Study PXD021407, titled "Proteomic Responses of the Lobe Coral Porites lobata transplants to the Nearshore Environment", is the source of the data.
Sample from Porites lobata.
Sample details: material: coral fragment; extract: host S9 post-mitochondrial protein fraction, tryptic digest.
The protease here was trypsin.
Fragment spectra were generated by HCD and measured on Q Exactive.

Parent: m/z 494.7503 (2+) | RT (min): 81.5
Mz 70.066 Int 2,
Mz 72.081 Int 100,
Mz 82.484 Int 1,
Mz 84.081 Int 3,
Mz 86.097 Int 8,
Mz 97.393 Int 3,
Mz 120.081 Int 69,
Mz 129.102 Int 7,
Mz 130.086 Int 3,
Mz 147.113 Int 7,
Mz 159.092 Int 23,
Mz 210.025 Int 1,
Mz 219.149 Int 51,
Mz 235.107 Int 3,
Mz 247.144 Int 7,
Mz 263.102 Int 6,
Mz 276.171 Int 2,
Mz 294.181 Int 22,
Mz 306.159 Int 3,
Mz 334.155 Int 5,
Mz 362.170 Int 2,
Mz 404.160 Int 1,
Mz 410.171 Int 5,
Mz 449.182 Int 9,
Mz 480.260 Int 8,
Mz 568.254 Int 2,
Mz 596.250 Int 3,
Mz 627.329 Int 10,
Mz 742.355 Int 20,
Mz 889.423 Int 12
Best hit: VFDFWFK
Estimated confidence: very high
Modified residues: none; Mass error: +0.6 ppm; Explained intensity: 95%; Cleavages seen: 6 of 6; Residues whose order the peaks leave open: none
Assigned peaks: 72.081 immonium V | 84.081 immonium K-NH3 | 120.081 immonium F | 129.102 y1-H2O | 130.086 y1-NH3 | 147.113 y1 | 159.092 immonium W | 219.149 a2 | 235.107 int(FD-CO) | 247.144 b2 | 263.102 int(FD) | 276.171 y2-H2O | 294.181 y2 | 306.159 int(FW-CO) | 334.155 int(FW) | 362.170 b3 | 410.171 int(FDF) | 449.182 int(DFW) | 480.260 y3 | 596.250 int(FDFW) | 627.329 y4 | 742.355 y5 | 889.423 y6